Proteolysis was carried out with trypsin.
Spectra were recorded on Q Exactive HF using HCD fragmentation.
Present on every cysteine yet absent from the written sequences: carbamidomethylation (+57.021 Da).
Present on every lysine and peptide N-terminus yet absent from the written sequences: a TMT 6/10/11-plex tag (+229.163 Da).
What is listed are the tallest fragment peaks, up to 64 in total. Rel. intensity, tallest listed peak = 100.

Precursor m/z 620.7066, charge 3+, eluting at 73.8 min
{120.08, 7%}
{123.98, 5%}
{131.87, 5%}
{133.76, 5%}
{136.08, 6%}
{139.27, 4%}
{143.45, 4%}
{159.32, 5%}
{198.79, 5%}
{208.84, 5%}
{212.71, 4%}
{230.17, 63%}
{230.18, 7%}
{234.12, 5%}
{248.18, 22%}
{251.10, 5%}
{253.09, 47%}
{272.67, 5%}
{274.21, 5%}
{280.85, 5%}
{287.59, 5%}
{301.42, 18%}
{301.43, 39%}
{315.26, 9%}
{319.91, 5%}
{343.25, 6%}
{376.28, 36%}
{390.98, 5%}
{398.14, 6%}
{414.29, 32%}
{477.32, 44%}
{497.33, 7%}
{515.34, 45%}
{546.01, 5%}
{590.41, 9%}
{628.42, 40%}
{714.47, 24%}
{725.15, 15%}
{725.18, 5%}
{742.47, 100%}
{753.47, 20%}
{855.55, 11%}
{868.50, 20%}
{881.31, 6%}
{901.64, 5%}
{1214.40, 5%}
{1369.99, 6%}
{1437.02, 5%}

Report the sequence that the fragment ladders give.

The 3+ precursor at m/z 620.7066 corresponds to a neutral mass of 1859.098 Da.

From a start of water plus a proton (19.018), the y ions read from the C-terminal end:
y1 376.28: +357.26 = K(+229.16)
y2 477.32: +101.04 = T
y3 590.41: +113.09 = L/I
y4 753.47: +163.06 = Y
y5 868.50: +115.03 = D
Going from the last y ion to the whole peptide (MH+): 991.61 = an open gap

b series, read from the N-terminus, starting from a proton (1.007):
b1 343.25: +342.24 = L/I with the terminal +229.16
b2 414.29: +71.04 = A
b3 515.34: +101.05 = T
b4 628.42: +113.08 = L/I
b5 742.47: +114.05 = N
b6 855.55: +113.08 = L/I

From b 855.55, y 868.50 and the neutral mass: 137.06 = H

So the match is LATLNIHDYLTK, and its mass works out to 1859.092 Da. The ladders do not distinguish L from I.

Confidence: 0.99
Fragment ions: 136.08 -> immonium Y; 230.17 -> cleaved tag; 253.09 -> internal HD; 315.26 -> a1; 343.25 -> b1; 376.28 -> y1; 414.29 -> b2; 477.32 -> y2; 497.33 -> b3-H2O; 515.34 -> b3; 590.41 -> y3; 628.42 -> b4; 714.47 -> a5; 742.47 -> b5; 753.47 -> y4; 855.55 -> b6; 868.50 -> y5